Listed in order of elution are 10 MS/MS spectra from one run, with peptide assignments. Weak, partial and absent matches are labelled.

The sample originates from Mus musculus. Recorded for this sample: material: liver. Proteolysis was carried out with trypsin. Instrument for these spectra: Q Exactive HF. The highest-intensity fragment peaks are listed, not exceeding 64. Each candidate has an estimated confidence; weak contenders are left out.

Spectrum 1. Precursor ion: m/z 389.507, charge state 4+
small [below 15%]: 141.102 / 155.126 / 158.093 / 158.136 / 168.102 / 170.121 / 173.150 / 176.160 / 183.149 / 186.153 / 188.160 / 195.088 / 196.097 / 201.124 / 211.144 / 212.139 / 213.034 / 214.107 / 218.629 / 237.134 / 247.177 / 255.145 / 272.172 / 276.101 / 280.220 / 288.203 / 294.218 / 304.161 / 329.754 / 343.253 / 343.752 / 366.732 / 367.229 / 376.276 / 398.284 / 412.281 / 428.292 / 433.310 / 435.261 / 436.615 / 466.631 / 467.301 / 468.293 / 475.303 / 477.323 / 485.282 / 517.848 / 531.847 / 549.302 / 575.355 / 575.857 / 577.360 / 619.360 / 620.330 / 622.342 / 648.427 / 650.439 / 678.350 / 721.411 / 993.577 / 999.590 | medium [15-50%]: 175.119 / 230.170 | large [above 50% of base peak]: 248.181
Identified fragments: none made
Leading candidate: unidentified

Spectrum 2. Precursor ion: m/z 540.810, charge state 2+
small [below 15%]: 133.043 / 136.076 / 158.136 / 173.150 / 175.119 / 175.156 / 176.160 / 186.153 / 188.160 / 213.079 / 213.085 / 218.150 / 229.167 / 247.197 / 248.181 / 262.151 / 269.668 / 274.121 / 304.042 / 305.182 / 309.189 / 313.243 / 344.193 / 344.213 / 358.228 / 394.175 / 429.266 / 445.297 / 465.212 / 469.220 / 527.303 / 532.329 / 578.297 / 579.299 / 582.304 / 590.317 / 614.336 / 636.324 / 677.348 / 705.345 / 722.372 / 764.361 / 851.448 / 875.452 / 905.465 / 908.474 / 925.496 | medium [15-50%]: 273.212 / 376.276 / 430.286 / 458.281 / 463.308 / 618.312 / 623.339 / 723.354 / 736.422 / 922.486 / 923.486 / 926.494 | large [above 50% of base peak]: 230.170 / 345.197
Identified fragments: none made
Leading candidate: none found

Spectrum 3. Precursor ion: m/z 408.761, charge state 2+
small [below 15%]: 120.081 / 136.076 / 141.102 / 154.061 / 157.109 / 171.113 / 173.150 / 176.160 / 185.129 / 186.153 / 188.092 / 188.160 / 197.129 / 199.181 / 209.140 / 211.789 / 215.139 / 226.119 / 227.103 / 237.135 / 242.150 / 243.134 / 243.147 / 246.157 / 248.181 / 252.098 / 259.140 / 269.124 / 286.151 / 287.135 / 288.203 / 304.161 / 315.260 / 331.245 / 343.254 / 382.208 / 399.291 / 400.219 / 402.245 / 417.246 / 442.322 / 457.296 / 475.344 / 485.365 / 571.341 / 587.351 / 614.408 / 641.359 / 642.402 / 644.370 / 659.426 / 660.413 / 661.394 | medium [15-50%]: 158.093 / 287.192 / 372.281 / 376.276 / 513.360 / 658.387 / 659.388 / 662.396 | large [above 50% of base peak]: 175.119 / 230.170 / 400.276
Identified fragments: none made
Leading candidate: not identified

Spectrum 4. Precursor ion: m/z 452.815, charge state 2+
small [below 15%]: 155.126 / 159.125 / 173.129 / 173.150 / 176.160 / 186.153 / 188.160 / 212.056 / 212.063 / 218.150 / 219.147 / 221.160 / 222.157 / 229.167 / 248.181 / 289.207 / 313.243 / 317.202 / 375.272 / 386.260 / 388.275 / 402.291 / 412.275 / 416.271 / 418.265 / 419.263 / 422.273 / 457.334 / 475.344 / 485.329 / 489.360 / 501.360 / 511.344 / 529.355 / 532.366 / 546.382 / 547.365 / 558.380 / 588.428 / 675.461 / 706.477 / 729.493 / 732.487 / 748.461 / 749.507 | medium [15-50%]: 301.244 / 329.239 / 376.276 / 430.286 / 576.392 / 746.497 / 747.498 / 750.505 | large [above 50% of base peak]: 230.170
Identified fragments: none made
Leading candidate: no confident match

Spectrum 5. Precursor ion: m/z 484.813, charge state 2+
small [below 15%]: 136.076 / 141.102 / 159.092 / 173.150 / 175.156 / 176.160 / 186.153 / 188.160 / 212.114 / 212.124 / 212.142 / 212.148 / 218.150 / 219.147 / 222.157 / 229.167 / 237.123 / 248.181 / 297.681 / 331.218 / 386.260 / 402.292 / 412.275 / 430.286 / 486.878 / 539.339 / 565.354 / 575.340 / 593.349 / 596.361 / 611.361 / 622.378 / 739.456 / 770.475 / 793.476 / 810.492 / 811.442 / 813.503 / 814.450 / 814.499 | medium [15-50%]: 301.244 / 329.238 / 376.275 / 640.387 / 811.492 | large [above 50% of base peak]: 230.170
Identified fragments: none made
Leading candidate: no reliable match

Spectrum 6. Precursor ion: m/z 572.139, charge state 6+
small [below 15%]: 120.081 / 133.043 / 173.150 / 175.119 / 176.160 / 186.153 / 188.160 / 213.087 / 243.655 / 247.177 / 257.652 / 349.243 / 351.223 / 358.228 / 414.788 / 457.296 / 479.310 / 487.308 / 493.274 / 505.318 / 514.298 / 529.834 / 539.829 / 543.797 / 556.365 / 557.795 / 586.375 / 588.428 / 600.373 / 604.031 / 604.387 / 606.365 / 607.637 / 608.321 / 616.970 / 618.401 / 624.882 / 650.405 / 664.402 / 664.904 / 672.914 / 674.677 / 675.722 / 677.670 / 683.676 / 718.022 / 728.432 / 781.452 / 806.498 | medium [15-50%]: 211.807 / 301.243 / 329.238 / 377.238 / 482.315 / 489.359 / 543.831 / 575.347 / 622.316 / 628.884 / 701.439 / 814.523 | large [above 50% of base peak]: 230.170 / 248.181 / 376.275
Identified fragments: none made
Leading candidate: no confident match

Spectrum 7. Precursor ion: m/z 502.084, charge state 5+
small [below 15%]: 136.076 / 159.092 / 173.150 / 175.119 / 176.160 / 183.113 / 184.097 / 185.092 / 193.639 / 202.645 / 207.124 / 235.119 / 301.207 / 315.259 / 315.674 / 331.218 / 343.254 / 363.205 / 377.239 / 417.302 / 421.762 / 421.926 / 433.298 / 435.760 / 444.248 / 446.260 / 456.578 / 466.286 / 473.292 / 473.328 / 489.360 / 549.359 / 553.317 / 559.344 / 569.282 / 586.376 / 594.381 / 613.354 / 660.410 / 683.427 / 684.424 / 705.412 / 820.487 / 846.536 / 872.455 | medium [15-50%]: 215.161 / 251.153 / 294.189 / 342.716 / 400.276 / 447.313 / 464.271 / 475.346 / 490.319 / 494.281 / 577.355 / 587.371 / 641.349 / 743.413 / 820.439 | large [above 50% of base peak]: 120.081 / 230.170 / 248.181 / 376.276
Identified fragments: none made
Leading candidate: unidentified

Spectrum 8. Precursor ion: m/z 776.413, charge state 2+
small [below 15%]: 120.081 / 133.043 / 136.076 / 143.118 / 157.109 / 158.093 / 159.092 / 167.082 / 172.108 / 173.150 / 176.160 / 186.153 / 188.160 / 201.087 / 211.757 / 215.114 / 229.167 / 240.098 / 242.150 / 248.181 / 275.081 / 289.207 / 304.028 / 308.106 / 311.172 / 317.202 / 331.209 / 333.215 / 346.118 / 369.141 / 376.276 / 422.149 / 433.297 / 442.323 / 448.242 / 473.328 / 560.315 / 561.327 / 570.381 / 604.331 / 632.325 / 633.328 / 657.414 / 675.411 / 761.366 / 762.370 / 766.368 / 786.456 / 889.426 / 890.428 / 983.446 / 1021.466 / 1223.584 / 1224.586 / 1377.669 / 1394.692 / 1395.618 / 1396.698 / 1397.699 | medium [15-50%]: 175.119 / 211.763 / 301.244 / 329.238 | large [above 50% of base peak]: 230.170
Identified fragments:
mz,ion
175.119,y1 +R
766.368,y6
1223.584,y10
329.238,b1 +[TMT6plex]-V
442.323,b2 +L
570.381,b3 +Q
657.414,b4 +S
786.456,b5 +E
157.109,y1-H2O
158.093,y1-NH3
301.244,a1
346.118,internal C[Carbamidomethyl]NA
422.149,internal FC[Carbamidomethyl]N
120.081,immonium F
133.043,immonium C(cam)
230.170,tag ion
1224.586,y10 M+1
Leading candidate: [TMT6plex]-VLQSEFC[Carbamidomethyl]NAVR (prob. 75%)
Likely also present: [TMT6plex]-SWEEQMAEVGR (2+), giving y3 331.209, b3 632.325, b4 761.366, b5 889.426

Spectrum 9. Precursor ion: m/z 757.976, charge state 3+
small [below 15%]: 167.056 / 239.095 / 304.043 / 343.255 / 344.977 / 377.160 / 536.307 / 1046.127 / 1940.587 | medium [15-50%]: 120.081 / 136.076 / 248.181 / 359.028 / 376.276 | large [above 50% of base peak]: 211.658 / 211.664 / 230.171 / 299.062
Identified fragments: none made
Leading candidate: not identified

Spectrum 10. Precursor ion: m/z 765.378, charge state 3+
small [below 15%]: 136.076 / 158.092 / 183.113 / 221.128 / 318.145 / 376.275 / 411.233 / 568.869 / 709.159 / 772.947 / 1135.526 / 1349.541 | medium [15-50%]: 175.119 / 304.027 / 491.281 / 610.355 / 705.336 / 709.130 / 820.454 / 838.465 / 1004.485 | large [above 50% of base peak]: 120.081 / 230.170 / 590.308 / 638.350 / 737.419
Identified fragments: none made
Leading candidate: unknown